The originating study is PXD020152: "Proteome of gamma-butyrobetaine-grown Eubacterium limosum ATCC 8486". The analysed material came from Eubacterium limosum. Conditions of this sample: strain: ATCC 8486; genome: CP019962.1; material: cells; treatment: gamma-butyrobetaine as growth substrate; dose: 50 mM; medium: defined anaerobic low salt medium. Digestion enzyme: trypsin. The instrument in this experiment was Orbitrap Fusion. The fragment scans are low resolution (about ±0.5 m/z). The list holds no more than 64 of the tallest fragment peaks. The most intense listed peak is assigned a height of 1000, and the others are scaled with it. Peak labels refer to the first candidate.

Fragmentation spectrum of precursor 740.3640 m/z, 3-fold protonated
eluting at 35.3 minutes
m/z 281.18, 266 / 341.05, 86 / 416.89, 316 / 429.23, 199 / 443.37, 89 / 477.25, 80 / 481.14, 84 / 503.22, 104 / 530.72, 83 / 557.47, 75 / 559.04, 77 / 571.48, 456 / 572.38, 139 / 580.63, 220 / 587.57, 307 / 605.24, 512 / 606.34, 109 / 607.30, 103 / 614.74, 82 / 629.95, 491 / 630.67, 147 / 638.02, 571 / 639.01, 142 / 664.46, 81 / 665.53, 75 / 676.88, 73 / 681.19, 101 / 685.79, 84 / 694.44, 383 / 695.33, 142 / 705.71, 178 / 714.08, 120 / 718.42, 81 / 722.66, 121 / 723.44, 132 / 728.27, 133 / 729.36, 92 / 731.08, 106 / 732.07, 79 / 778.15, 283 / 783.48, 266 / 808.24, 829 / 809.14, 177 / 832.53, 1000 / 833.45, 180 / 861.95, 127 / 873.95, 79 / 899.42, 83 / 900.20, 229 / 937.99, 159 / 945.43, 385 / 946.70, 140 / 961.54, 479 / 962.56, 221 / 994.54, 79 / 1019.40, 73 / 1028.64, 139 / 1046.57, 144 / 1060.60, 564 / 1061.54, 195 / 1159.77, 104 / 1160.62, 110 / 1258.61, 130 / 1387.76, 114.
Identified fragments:
y_7++ 416.89
b_4 477.25
y_9++ 530.72
b_10-H2O++ 571.48
b_10++ 580.63
y_10++ 587.57
b_5 605.24
b_5 M+1 606.34
b_11++ 629.95
y_11++ 638.02
b_12++ 694.44
y_6-NH3 718.42
y_12++ 731.08
y_14++ 808.24
y_7 832.53
y_7 M+1 833.45
b_16++ 937.99
b_8 945.43
y_8 961.54
y_8 M+1 962.56
b_9 1046.57
y_9 1060.60
y_9 M+1 1061.54
b_11 1258.61
b_12 1387.76
Proposed sequence: FAEEQPGWTIVEPNFEGIR
ID confidence: high, 90%
Theoretical neutral mass: 2218.0695 Da; Explained intensity: 62%; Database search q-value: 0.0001; Observed mass: 2218.070 Da; Stretches of unproven order: F1-E4, P6-G7, P13-E16, G17-R19